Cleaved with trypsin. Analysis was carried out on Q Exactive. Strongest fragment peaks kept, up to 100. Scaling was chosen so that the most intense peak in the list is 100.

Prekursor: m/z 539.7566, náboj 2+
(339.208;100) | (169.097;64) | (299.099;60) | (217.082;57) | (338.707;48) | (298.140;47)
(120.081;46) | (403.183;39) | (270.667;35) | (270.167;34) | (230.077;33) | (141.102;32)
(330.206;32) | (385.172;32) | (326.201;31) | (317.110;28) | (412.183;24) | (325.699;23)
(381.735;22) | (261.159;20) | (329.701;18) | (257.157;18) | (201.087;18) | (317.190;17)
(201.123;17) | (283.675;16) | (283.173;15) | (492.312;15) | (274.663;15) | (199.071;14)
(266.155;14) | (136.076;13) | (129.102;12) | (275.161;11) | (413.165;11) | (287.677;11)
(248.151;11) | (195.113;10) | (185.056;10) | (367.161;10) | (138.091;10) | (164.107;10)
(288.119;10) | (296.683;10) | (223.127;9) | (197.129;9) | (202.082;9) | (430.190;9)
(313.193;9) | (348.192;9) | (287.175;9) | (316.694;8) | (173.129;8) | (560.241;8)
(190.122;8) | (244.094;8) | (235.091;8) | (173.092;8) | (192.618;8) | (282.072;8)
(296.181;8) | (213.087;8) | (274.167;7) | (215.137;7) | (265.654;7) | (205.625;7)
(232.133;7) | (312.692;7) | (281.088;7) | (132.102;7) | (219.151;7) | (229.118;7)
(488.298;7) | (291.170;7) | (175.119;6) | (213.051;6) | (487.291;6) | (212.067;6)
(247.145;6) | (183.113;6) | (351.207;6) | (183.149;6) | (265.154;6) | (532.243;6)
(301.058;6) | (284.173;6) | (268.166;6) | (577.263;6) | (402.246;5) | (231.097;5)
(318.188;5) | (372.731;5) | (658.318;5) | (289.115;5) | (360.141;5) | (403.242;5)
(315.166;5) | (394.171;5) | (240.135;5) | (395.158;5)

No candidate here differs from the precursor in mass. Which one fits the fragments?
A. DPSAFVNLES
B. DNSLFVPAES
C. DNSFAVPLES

Selected: B, DNSLFVPAES. Matches among the b and y ions: 2 for A, 6 for B and 3 for C.

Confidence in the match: 99%
Fragment annotation: Imm-F (120.08), a2 (202.08), b2-H2O (212.07), b2-NH3 (213.05), y2-H2O (217.08), b2 (230.08), y2 (235.09), internal VPA (268.17), y3-H2O (288.12), a3 (289.12), internal PAE (298.14), b3-H2O (299.10), internal NSL (315.17), b3 (317.11), internal SLF (348.19), y4-H2O (385.17), y4 (403.18), b4-H2O (412.18), b4-NH3 (413.17), b4 (430.19), b5-NH3 (560.24), b5 (577.26), b6-H2O (658.32)